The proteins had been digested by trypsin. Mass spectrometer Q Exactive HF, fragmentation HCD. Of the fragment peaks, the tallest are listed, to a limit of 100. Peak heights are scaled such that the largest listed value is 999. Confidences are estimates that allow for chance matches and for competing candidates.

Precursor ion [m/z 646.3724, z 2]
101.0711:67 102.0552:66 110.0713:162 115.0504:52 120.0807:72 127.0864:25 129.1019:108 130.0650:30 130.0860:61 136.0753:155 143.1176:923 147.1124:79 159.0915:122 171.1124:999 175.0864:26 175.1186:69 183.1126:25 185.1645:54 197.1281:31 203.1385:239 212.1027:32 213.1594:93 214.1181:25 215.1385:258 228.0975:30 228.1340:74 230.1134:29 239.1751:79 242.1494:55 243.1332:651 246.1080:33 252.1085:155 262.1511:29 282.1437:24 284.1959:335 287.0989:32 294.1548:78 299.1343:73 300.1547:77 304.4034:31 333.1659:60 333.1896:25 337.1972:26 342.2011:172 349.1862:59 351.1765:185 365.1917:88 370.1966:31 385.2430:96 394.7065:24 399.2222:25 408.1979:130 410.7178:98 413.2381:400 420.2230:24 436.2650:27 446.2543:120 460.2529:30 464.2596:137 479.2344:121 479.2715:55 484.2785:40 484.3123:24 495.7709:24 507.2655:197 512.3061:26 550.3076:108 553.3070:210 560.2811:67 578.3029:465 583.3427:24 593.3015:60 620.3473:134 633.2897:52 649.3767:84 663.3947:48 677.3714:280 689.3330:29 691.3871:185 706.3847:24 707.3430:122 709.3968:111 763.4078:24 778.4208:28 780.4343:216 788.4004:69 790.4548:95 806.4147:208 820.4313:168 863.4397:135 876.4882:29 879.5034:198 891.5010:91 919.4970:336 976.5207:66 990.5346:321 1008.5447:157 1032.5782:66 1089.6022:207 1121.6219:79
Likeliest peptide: AVLEVAGVHNVLA (secure)
Chemical formula: C58H98N16O17
Error: +0.5 ppm
Matched intensity: 48%
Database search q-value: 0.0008
Observed mass: 1290.730 Da
Cleavage: one end was not made by the enzyme
Peak labels:
102.0552  imm E
110.0713  imm H
143.1176  a2
171.1124  b2
203.1385  y2
228.1340  VAG internal
282.1437  EVA-H2O internal
284.1959  b3
294.1548  GVH internal
300.1547  EVA internal
342.2011  VLE internal
351.1765  VHN internal
365.1917  AGVH internal
385.2430  a4
399.2222  y4-NH3
408.1979  GVHN internal
413.2381  b4
464.2596  HNVL internal
484.3123  a5
495.7709  b10²⁺
512.3061  b5
553.3070  y5
583.3427  b6
709.3968  y7
763.4078  y8-NH3
780.4343  y8
876.4882  b9
879.5034  y9
990.5346  b10
1008.5447  y10
1089.6022  b11
1121.6219  y11